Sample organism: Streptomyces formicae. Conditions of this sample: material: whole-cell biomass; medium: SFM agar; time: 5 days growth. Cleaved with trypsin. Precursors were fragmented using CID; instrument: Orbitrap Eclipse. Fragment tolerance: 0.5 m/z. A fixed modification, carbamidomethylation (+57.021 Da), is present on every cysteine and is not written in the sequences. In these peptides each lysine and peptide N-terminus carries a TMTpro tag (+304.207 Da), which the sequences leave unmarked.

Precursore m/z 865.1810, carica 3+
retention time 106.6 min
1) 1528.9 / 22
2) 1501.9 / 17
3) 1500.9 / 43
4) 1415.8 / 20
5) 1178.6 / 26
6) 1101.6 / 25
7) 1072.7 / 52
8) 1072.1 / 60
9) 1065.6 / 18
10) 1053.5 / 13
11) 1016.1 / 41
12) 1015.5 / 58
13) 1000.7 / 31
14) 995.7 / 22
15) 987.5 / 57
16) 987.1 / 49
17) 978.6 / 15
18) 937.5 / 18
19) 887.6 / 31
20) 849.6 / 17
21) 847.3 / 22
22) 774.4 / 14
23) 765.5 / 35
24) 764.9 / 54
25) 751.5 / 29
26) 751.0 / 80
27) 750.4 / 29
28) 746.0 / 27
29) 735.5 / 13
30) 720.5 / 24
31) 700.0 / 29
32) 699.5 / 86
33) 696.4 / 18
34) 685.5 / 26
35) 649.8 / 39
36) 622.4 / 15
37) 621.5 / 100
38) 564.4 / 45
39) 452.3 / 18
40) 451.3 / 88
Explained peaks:
451.3 → y1
564.4 → y2
621.5 → y3
720.5 → y4
849.6 → y5
978.6 → y6
1065.6 → y7
1178.6 → y8
774.4 → b5
887.6 → b6
1000.7 → b7
1101.6 → b8
1415.8 → b12
1528.9 → b13
764.9 → b13^2
937.5 → b16^2
987.5 → b17^2
1015.5 → b18^2
1072.1 → b19^2
685.5 → b4-18
649.8 → b11-18^2
699.5 → b12-18^2
452.3 → y1 isotope
622.4 → y3 isotope
Ranking:
* LGDIAILTGGTVISEEVGLK - firm, 99%
Mods: only the fixed ones
Elemental formula: C104[13C]14H203N23[15N]4O36
Calculated monoisotopic mass: 2592.5235 Da
Matched intensity: 64%
Backbone bonds with an ion: 12 of 19
Observed mass: 2592.521 Da